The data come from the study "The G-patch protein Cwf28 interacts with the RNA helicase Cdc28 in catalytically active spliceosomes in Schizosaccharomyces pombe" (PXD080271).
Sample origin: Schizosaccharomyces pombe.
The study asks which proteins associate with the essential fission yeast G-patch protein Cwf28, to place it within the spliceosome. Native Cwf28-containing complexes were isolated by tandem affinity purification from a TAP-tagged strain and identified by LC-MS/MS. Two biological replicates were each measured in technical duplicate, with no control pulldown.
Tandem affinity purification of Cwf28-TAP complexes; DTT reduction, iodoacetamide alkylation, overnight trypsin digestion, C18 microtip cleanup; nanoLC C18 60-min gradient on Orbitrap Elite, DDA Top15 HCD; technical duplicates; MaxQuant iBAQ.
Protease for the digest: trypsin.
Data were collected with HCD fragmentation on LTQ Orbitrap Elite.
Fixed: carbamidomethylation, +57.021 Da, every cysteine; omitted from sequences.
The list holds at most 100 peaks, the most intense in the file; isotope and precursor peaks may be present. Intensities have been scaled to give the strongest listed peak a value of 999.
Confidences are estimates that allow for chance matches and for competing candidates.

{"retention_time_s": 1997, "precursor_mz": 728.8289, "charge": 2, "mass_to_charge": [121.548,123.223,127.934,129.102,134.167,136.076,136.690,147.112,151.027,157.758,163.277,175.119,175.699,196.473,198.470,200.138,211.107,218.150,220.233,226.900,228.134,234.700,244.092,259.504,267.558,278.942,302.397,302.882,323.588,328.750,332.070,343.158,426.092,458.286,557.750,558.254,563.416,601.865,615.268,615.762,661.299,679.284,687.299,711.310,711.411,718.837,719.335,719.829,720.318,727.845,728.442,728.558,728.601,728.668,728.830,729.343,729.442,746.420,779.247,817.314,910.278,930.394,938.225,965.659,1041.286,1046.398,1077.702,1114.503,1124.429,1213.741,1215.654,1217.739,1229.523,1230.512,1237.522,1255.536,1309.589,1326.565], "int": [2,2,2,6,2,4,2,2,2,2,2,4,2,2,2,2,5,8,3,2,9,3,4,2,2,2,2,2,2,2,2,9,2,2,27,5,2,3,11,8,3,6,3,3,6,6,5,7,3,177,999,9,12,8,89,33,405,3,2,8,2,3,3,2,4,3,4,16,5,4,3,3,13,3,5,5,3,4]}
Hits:
* VQDPSISEHECR - firm
Molecular formula: C58H93N19O23S; Calculated monoisotopic mass: 1455.6412 Da; Precursor mass error: +1.4 ppm; Bonds covered: 6 of 11; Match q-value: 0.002; From protein: Pre-mRNA-splicing factor cwf21 (cwf21, O14161); Taxon: Schizosaccharomyces pombe; Measured neutral mass: 1455.643 Da; Residues whose order the peaks leave open: P4-S5, S7-C11
Peak identities: 175.119 -> y1 | 200.138 -> a2 | 211.107 -> b2-NH3 | 228.134 -> b2 | 244.092 -> internal QD | 343.158 -> b3 | 557.750 -> y9 2+ | 558.254 -> y9 2+ isotope | 615.268 -> y10 2+ | 679.284 -> y11 2+ | 719.829 -> precursor-H2O 2+ | 720.318 -> precursor-NH3 2+ | 728.830 -> precursor 2+ | 817.314 -> y6 | 930.394 -> y7 | 1114.503 -> y9 | 1229.523 -> y10